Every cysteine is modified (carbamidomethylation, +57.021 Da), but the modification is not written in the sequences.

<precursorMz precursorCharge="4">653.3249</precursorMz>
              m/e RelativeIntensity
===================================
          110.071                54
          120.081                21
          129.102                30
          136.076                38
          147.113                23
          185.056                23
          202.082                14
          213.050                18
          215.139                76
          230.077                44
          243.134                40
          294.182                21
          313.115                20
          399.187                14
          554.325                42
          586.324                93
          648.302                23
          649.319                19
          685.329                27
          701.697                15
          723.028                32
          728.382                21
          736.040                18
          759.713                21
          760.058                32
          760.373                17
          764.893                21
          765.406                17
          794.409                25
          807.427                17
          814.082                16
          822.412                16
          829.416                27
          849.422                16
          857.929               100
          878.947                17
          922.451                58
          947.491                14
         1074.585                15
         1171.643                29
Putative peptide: DNTLICHVSDFHPPDITIQLM[+15.9949]K
Reliability: probable
Modifications: oxidation on M21
Formula: C114H180N30O36S2
Intensity explained: 54%
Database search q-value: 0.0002
Observed mass: 2609.270 Da
Order not fixed by the main ion series: D1-N2, T3-L4, S9-D10, F11-H12, P14-M21
Fragment annotation:
y10++ 586.324
TL internal 215.139
H immonium 110.071
b2 230.077
y10-CH4SO++ 554.325
y18+++ 723.028
y1-H2O 129.102
y10 1171.643
y17+++ 685.329
y14++ 829.416
y20+++ 794.409
y1 147.113
F immonium 120.081
y12++ 728.382
b3-H2O 313.115
b2-NH3 213.050
y15++ 878.947
y9 1074.585
y16++ 947.491
a2 202.082

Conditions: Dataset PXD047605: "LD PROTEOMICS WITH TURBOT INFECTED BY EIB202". Species sampled: Scophthalmus maximus. The sample: material: liver lipid droplets; time: 48 hours post-injection; treatment: PBS injection (control). The protease here was trypsin. Acquisition details: instrument Q Exactive HF, fragmentation HCD.